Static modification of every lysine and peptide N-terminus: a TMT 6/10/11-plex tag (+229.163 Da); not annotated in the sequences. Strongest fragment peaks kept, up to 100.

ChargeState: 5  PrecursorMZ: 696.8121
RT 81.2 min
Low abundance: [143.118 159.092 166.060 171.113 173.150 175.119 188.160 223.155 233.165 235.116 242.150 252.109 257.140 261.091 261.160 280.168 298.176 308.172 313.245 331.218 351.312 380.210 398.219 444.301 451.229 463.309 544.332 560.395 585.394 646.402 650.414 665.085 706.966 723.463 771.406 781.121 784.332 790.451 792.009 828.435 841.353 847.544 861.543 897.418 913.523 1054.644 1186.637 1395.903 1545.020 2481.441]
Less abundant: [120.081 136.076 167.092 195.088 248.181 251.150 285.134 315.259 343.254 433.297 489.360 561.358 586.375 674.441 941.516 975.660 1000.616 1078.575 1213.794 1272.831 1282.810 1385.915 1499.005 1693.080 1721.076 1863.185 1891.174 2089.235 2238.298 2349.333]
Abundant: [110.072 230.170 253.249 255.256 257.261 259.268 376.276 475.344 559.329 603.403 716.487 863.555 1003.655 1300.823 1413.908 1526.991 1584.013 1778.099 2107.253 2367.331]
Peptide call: ITTTKPLSLLGHGITDMEIHFLQVK, high, 99%
Modifications: only the fixed ones
Formula: C151[13C]12H270N35[15N]3O42S
From protein: Chalcone-flavonone isomerase family protein (KIW84_052157, A0A9D5AEJ6)
Protein positions: 32-56
Taxon: Pisum sativum
Residues whose order the peaks leave open: P6-L7, T15-D16
Fragment assignments: 110.072 Imm-H | 120.081 Imm-F | 143.118 int(LG-CO) | 167.092 int(GH-CO) | 171.113 int(LG) | 195.088 int(GH) | 223.155 int(IH-CO) | 230.170 intact tag | 233.165 int(FL-CO) | 242.150 int(LQ) | 251.150 int(IH) | 252.109 int(GHG) | 257.140 int(HF-CO) | 261.091 int(ME) | 261.160 int(FL) | 285.134 int(HF) | 298.176 int(PLS) | 308.172 int(LGH) | 315.259 a1 | 343.254 b1 | 376.276 y1 | 398.219 int(IHF) | 444.301 b2 | 475.344 y2 | 585.394 y3-H2O | 586.375 y3-NH3 | 603.403 y3 | 646.402 b4 | 716.487 y4 | 863.555 y5 | 975.660 a5 | 1000.616 y6 | 1003.655 b5 | 1213.794 b7 | 1272.831 a8 | 1282.810 b8-H2O | 1300.823 b8 | 1385.915 a9 | 1395.903 b9-H2O | 1413.908 b9 | 1499.005 a10 | 1526.991 b10 | 1584.013 b11 | 1693.080 a12 | 1721.076 b12 | 1778.099 b13 | 1863.185 a14 | 1891.174 b14 | 2089.235 b16-H2O | 2107.253 b16 | 2238.298 b17 | 2349.333 b18-H2O | 2367.331 b18

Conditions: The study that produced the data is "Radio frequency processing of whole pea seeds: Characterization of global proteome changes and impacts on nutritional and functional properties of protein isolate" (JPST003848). Source organism: Lathyrus oleraceus subsp. oleraceus. Recorded for this sample: material: seed protein isolate. The digesting enzyme was trypsin. What were the spectra measured on? Q Exactive.